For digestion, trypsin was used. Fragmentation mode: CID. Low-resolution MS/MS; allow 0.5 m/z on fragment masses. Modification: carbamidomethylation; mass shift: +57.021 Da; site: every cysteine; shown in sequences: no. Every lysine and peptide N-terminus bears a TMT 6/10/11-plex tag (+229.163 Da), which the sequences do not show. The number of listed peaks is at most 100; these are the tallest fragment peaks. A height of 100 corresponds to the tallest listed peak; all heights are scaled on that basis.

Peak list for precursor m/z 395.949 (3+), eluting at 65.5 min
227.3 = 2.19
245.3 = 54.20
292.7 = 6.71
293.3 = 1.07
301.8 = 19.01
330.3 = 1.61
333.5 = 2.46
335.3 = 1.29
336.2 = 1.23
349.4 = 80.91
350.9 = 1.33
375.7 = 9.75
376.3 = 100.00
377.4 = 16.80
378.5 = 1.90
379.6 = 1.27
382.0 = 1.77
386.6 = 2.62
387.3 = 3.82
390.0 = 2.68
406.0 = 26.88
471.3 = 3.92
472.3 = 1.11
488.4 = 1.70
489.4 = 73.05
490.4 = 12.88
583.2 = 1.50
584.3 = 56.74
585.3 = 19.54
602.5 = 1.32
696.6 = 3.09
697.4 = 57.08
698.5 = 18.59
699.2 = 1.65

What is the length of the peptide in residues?
It contains 7 residues.

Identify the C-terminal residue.
K, that is, lysine.

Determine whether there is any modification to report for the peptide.
No modification to report.

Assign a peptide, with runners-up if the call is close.
VALAILK (prob. 90%)

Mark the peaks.
y2²⁺ at 245.3, b4²⁺ at 292.7, y3²⁺ at 301.8, b5²⁺ at 349.4, y1 at 376.3, y1 iso1 at 377.4, parent-H2O³⁺ at 390.0, b6²⁺ at 406.0, y2-H2O at 471.3, y2-H2O iso1 at 472.3, y2 at 489.4, y2 iso1 at 490.4, b4 or y3-H2O at 584.3, b5 at 697.4, b5 iso1 at 698.5

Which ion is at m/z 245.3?
m/z 245.3 is assigned as y2²⁺, that is, the last 2 residues (LK), charge 2+.

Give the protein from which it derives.
TBC1 domain family member 24 (TBC1D24, Q9ULP9), residues 243 to 249 (shared; other genes: 1).